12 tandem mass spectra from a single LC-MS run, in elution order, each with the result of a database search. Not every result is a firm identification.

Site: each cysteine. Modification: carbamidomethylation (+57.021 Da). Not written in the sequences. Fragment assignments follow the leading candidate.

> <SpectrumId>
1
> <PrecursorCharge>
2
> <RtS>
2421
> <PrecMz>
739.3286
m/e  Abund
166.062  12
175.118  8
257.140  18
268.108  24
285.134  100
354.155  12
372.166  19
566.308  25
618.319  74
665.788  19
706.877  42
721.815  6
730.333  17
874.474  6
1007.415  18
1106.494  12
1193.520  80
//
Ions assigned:
175.118	y1
257.140	a2
285.134	b2
354.155	b3-H2O
372.166	b3
618.319	y6
665.788	y12^2
1007.415	y9
1106.494	y10
1193.520	y11
Likeliest peptide: FHSVCNDPSTASR
Probability: 0.99
Monoisotopic mass: 1476.6416 Da
Explained intensity: 73%
Backbone bonds with an ion: 6 of 12
Measured neutral mass: 1476.643 Da

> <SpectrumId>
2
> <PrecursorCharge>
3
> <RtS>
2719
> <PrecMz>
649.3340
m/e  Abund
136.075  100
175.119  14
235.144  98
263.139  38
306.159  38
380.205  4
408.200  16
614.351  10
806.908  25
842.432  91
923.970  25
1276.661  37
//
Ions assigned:
136.075	imm. Y
235.144	a2
263.139	b2
306.159	int(AHP)
614.351	y5
806.908	y15^2
842.432	y16^2
923.970	y17^2
1276.661	y11
Likeliest peptide: VYAGAAHPHTAQQPQELK
Probability: 0.90
Monoisotopic mass: 1944.9806 Da
Explained intensity: 93%
Backbone bonds with an ion: 5 of 17
Measured neutral mass: 1944.980 Da

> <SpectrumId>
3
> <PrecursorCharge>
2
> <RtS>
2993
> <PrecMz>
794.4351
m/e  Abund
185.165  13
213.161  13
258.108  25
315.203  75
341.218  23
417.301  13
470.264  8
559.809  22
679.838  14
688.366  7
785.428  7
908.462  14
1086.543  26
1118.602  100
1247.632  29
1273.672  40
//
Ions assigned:
185.165	a2
213.161	b2
258.108	int(QE)
315.203	y3
341.218	b3
470.264	b4
559.809	y11^2
679.838	y13-NH3^2
688.366	y13^2
785.428	p-H2O^2
908.462	y9
1118.602	y11
1247.632	y12
1273.672	b12
Likeliest peptide: VIQEPLGGAHRDPAK
Probability: 0.90
Monoisotopic mass: 1586.8529 Da
Explained intensity: 91%
Backbone bonds with an ion: 5 of 14
Measured neutral mass: 1586.856 Da

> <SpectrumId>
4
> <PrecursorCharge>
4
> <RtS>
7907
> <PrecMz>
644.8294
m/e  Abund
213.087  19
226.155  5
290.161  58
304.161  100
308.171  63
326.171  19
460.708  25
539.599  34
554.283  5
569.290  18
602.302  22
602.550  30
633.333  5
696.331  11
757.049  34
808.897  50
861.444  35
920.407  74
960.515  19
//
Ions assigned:
213.087	int(PD)
226.155	int(PK)
290.161	b3-H2O
304.161	y2
308.171	b3
326.171	int(PDL)
460.708	y7^2
539.599	y13^3
554.283	int(PDLID)
569.290	int(PKDEV)
602.302	y20^4
602.550	y20^4 M+1
633.333	b6
757.049	y19^3
808.897	y13^2
861.444	b8
920.407	y7
960.515	b9
Likeliest peptide: GIHPDLIDVPKDEVKPEQFDER
Probability: 0.90
Monoisotopic mass: 2575.2918 Da
Explained intensity: 98%
Backbone bonds with an ion: 7 of 21
Measured neutral mass: 2575.288 Da

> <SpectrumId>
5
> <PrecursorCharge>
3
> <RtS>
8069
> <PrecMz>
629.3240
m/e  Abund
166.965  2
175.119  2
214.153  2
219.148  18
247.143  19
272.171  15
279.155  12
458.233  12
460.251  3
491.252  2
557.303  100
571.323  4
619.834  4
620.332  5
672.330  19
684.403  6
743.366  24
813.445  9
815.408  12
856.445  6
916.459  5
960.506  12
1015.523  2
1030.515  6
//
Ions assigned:
175.119	y1
219.148	a2
247.143	b2
272.171	y2
279.155	y5^2
460.251	y4
491.252	int(FIET)
557.303	y5
672.330	y6
743.366	y7
856.445	y8
1030.515	b11
Likeliest peptide: VFIETGPGTGALADPSTPR
Probability: 0.99
Monoisotopic mass: 1884.9581 Da
Explained intensity: 76%
Backbone bonds with an ion: 8 of 18
Measured neutral mass: 1884.950 Da

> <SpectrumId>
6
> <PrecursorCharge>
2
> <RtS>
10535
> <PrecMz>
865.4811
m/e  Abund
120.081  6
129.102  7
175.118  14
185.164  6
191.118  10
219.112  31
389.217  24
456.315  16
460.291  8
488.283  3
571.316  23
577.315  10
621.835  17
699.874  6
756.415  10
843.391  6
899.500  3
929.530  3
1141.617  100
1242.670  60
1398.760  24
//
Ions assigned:
120.081	imm. F
175.118	y1
191.118	a2
219.112	b2
389.217	b4
460.291	a5
488.283	b5
571.316	y10^2
621.835	y11^2
699.874	y13^2
756.415	y14^2
929.530	y8
1141.617	y10
1242.670	y11
1398.760	y13
Likeliest peptide: AFLGVTPDLDVIKADR
Probability: 0.90
Monoisotopic mass: 1728.9410 Da
Explained intensity: 88%
Backbone bonds with an ion: 7 of 15
Measured neutral mass: 1728.948 Da

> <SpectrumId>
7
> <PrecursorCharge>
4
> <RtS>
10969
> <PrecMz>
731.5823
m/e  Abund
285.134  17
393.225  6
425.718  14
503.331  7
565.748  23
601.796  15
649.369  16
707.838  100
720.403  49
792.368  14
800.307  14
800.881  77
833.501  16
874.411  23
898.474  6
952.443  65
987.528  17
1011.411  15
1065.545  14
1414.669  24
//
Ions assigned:
285.134	b2
393.225	y3
601.796	y11^2
707.838	y13^2
792.368	y14-NH3^2
800.307	b6
800.881	y14^2
874.411	y15^2
952.443	y9
1011.411	b9-H2O
1065.545	y10
1414.669	y13
Likeliest peptide: FHEEEQAGTFFWPDHLGSDSNVAFR
Probability: 0.90
Monoisotopic mass: 2922.2998 Da
Explained intensity: 72%
Backbone bonds with an ion: 9 of 24
Measured neutral mass: 2922.300 Da

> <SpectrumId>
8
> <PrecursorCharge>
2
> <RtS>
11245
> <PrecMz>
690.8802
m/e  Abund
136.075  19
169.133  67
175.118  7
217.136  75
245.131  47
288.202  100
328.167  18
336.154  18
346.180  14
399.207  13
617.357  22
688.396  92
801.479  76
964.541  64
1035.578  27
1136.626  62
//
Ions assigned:
136.075	imm. Y
175.118	y1
217.136	a2
245.131	b2
288.202	y2
328.167	b3-H2O
336.154	int(TAY)
346.180	b3
399.207	b4-H2O
617.357	y5
688.396	y6
801.479	y7
964.541	y8
1035.578	y9
1136.626	y10
Likeliest peptide: LMTAYIATLDIR
Probability: 0.99
Monoisotopic mass: 1379.7483 Da
Explained intensity: 91%
Backbone bonds with an ion: 8 of 11
Measured neutral mass: 1379.746 Da

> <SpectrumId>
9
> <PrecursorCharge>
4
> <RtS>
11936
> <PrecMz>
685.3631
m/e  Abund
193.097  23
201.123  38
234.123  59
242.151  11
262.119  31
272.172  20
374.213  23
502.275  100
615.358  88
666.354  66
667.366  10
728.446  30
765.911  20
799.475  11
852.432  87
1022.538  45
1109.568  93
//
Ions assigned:
201.123	b2
242.151	int(LQ)
374.213	y3
502.275	y4
615.358	y5
728.446	y6
799.475	y7
1022.538	b10-H2O
Likeliest peptide: SLLQGADINQYQHAVDVSALLQQAR
Probability: 0.85
Monoisotopic mass: 2737.4147 Da
Explained intensity: 46%
Backbone bonds with an ion: 6 of 24
Measured neutral mass: 2737.423 Da

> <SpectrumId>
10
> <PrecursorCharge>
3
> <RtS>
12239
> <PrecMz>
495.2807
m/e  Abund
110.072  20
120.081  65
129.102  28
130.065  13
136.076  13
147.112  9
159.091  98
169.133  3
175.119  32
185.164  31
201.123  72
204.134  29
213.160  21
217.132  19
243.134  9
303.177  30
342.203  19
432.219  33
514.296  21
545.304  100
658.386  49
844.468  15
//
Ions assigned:
159.091	imm. W
175.119	y1
185.164	a2
213.160	b2
243.134	int(LE)
303.177	y2
342.203	b3
432.219	y3
545.304	y4
658.386	y5
844.468	y6
Likeliest peptide: VLEVQAWILEQR
Probability: 0.99
Monoisotopic mass: 1482.8195 Da
Explained intensity: 60%
Backbone bonds with an ion: 8 of 11
Measured neutral mass: 1482.820 Da

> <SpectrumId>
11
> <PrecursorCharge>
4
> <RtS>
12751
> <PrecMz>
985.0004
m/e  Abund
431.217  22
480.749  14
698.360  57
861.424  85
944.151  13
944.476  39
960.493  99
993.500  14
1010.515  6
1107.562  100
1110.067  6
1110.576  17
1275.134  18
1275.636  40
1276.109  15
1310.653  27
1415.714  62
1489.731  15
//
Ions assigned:
431.217	b7^2
480.749	b8^2
698.360	b6
861.424	b7
944.151	y25^3
960.493	b8
1010.515	b18^2
1107.562	b9
1110.067	y19^2
1275.134	y22^2
1275.636	y22^2 M+1
1310.653	y23^2
1415.714	y25^2
Likeliest peptide: HYLGLNYVFPIASDQSLTLDFNGYKSDINNKYVK
Probability: 0.60
Measured neutral mass: 3935.972 Da

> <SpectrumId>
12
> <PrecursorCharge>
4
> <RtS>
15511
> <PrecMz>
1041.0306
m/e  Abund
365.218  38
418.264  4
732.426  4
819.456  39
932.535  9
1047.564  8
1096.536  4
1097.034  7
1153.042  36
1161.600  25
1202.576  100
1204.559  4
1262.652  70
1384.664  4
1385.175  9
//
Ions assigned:
418.264	y4
732.426	y7
819.456	y8
932.535	y9
1047.564	y10
1153.042	b20^2
1161.600	y11
1202.576	b21^2
1262.652	y12
1384.664	b25-H2O^2
1385.175	b25-NH3^2
Likeliest peptide: IFTAEDKPMQLMMAHELGFNVPLATITNDISSVQSIAK
Probability: 0.60
Measured neutral mass: 4160.093 Da

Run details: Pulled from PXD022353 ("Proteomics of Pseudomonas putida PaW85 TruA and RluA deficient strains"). The biological source of the sample is Pseudomonas putida KT2440. Conditions of this sample: strain: PaW85 (KT2440 isogenic); material: whole cells; genotype: rluA deletion; medium: M9 glucose + casamino acids; time: mid-log phase. Proteins were subjected to digestion with trypsin. The experiment used LTQ Orbitrap XL as its mass spectrometer.